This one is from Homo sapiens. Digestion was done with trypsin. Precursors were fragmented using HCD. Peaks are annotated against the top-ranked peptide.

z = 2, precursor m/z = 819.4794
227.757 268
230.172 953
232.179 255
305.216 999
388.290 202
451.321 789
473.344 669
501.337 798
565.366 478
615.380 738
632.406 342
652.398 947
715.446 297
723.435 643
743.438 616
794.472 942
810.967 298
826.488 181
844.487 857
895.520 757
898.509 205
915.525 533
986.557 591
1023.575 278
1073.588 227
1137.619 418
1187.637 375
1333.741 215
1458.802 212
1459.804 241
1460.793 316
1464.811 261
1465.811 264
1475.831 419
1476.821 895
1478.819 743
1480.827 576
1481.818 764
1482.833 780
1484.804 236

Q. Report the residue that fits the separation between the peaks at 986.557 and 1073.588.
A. Subtraction gives 87.031, which matches the residue mass of serine (S) (87.032).

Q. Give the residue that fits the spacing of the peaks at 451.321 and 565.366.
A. Observed difference: 114.045. Matching residue: asparagine (N). Residue mass: 114.043.

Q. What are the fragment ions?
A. 305.22: tag ion, 652.40: y3, 794.47: y5, 844.49: b5, 501.34: b2, 451.32: y1, 895.52: y6, 615.38: b3, 473.34: a2, 723.44: y4, 743.44: b4, 986.56: b7, 915.53: b6, 565.37: y2, 1137.62: y8, 1187.64: b9, 810.97: p-NH3 2+, 715.45: a4, 1023.58: y7, 1073.59: b8

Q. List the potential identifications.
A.
1. (+304.21)-PVNQTAASNK(+304.21) (99%)

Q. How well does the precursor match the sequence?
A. That is an error of +3.0 ppm, since the calculated m/z is 819.4770.